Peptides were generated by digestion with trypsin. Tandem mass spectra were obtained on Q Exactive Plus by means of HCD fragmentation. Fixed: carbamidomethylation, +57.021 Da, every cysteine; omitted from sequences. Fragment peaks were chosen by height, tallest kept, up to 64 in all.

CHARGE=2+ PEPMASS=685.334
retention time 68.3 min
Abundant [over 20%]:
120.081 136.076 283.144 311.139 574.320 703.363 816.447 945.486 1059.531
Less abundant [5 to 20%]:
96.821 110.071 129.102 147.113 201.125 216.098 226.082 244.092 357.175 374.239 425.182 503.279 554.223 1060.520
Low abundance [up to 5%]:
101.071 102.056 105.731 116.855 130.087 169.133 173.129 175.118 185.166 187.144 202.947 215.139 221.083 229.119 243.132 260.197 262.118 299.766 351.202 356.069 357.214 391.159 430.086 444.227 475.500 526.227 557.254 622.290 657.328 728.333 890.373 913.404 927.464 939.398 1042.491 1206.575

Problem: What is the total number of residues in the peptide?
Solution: Length: 11 residues.

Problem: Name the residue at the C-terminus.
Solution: Residue: lysine (K).

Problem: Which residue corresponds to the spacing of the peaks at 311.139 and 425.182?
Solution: Observed 114.043, residue mass 114.043, matched to asparagine (N).

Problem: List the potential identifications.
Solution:
  YFNELEAENIK	99%

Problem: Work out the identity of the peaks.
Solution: 283.144 a2, 136.076 imm. Y, 1059.531 y9, 120.081 imm. F, 703.363 y6, 816.447 y7, 574.320 y5, 311.139 b2, 945.486 y8, 129.102 y1-H2O, 244.092 internal-NE, 147.113 y1, 374.239 y3, 425.182 b3, 503.279 y4, 357.175 internal-NEL, 554.223 b4, 216.098 internal-NE-CO, 226.082 internal-NE-H2O, 391.159 internal-FNE, 130.087 y1-NH3, 102.056 imm. E, 262.118 internal-FN, 357.214 y3-NH3, 243.132 internal-EL, 215.139 internal-EL-CO, 526.227 a4, 260.197 y2

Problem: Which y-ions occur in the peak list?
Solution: y1, y2, y3, y4, y5, y6, y7, y8 and y9.

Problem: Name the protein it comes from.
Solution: Glucosamine-6-phosphate deaminase (nagB, P0A760), residues 254 to 264.

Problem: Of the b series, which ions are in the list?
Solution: b2, b3 and b4.